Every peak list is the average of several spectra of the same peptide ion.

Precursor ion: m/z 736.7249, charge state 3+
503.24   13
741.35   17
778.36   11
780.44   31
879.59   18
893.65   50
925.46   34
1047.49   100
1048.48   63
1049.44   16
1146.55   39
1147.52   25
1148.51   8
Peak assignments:
y6: 778.36
b15++: 893.65
y7: 925.46
b9: 1047.49
b9 iso1: 1048.48
b10: 1146.55
b10 iso1: 1147.52
Suggested sequence: ISFRPFPSDVHFQQVYIK
How sure: probable, 90%
Modified residues: none
Formula: C106H154N26O26
Theoretical neutral mass: 2207.1528 Da

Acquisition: The sample under study is from Zea mays. Acquired with HCD fragmentation. Expect fragment mass errors of up to 0.5 m/z.